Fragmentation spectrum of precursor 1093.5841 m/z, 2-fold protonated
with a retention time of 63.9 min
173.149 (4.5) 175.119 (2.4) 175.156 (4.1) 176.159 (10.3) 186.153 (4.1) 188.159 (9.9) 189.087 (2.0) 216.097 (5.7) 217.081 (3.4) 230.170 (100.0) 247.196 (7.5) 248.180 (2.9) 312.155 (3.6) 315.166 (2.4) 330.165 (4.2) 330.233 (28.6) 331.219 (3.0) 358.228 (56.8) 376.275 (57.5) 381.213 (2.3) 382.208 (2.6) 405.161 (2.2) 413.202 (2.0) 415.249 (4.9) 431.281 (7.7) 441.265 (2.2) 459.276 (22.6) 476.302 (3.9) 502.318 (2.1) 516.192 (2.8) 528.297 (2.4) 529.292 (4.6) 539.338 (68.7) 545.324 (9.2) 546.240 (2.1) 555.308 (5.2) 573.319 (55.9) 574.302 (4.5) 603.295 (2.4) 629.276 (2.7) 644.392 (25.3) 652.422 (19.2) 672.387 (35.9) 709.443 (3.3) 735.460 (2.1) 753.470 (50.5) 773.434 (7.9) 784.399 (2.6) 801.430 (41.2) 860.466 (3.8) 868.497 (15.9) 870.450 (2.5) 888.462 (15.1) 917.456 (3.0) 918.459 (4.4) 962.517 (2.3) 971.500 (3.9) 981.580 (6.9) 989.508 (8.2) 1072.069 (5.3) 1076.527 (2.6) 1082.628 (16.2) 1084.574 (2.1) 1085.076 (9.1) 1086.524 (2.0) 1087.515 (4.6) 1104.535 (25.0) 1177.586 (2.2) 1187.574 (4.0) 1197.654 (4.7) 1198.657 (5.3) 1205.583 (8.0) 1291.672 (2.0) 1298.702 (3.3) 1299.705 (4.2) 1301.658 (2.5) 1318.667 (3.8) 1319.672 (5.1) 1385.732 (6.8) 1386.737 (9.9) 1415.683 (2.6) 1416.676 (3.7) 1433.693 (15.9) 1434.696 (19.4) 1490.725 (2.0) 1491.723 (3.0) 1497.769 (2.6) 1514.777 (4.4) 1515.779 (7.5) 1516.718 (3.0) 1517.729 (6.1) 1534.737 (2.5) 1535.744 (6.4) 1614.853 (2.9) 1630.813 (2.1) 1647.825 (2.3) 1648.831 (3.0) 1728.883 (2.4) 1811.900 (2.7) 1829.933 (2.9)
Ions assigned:
* 376.275 = y1 +K[+229.1629]
* 539.338 = y2 +Y
* 652.422 = y3 +I
* 753.470 = y4 +T
* 868.497 = y5 +D
* 981.580 = y6 +L
* 1082.628 = y7 +T
* 1197.654 = y8 +D
* 1298.702 = y9 +T
* 1385.732 = y10 +S
* 1514.777 = y11 +E
* 358.228 = b1 +[+229.1629]-Q
* 459.276 = b2 +T
* 573.319 = b3 +N
* 672.387 = b4 +V
* 801.430 = b5 +E
* 888.462 = b6 +S
* 989.508 = b7 +T
* 1104.535 = b8 +D
* 1205.583 = b9 +T
* 1318.667 = b10 +L
* 1433.693 = b11 +D
* 1534.737 = b12 +T
* 1647.825 = b13 +I
* 735.460 = y4-H2O
* 1811.900 = y14-NH3
* 441.265 = b2-H2O
* 555.308 = b3-H2O
* 784.399 = b5-NH3
* 870.450 = b6-H2O
* 971.500 = b7-H2O
* 1086.524 = b8-H2O
* 1087.515 = b8-NH3
* 1187.574 = b9-H2O
* 1415.683 = b11-H2O
* 1416.676 = b11-NH3
* 1516.718 = b12-H2O
* 330.233 = a1
* 431.281 = a2
* 545.324 = a3
* 644.392 = a4
* 773.434 = a5
* 860.466 = a6
* 1177.586 = a9
* 1084.574 = prec-H2O++
* 1085.076 = prec-NH3++
* 189.087 = ST internal
* 216.097 = TN internal
* 217.081 = ES internal
* 312.155 = DTL-H2O internal
* 315.166 = TNV internal
* 330.165 = DTL internal
* 405.161 = STDT internal
* 230.170 = cleaved tag
* 1198.657 = y8 isotope
* 1299.705 = y9 isotope
* 1319.672 = b10 isotope
* 1386.737 = y10 isotope
* 1434.696 = b11 isotope
* 1515.779 = y11 isotope
* 1648.831 = b13 isotope
Peptide call: [+229.1629]-QTNVESTDTLDTIYK[+229.1629] [firm, 99%]
Modified residues: a TMT 6/10/11-plex tag on the N-terminus and a TMT 6/10/11-plex tag on K15; Monoisotopic mass: 2185.1520 Da; Intensity explained: 86%; Cleavages seen: 14 of 14; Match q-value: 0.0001; Neutral mass: 2185.154 Da; Residues the ladder does not order: none

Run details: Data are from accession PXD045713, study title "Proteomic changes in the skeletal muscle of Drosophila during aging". The biological source of the sample is Drosophila melanogaster. The sample: run type: fraction series; strain: w1118; material: thorax (skeletal muscle), male; mixed conditions: age 1 week and 8 weeks; fraction: 6. The protease here was trypsin. Precursors were fragmented using HCD; instrument: Orbitrap Fusion.